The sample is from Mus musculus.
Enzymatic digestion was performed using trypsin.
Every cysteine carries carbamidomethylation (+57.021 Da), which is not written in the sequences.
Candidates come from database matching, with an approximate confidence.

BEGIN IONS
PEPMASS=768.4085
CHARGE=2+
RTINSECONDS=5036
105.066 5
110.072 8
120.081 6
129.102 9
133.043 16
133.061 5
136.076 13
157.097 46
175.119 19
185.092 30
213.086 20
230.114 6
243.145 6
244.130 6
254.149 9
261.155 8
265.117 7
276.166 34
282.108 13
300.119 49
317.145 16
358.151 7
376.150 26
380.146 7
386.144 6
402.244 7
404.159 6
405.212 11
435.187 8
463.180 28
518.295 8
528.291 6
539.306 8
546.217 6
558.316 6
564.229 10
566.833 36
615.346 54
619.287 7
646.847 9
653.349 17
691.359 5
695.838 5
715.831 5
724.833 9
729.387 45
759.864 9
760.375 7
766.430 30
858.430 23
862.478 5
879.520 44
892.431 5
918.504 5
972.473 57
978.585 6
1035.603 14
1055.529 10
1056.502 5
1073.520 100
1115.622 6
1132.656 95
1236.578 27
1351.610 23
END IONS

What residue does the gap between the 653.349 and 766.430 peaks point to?
For a gap of 113.081, the match is leucine or isoleucine (L/I), with residue mass 113.084.

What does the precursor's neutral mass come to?
With 1.00728 as the proton mass, (m/z − 1.00728) × 2 = 1534.802 Da.

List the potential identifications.
VGSCPGVIINHQVR, probability 0.99

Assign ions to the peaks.
110.072 immonium H | 129.102 a2 | 133.043 immonium C(cam) | 157.097 b2 | 175.119 y1 | 244.130 b3 | 254.149 int(PGV) | 386.144 b4-H2O | 402.244 y3 | 404.159 b4 | 539.306 y4 | 558.316 y10-NH3 2+ | 566.833 y10 2+ | 646.847 y11 2+ | 653.349 y5 | 766.430 y6 | 862.478 y7-NH3 | 879.520 y7 | 978.585 y8 | 1035.603 y9 | 1115.622 y10-NH3 | 1132.656 y10

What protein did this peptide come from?
Beta-1,4 N-acetylgalactosaminyltransferase 2 (B4galnt2, Q09199), residues 454 to 467.

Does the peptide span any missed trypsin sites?
Missed cleavages: none.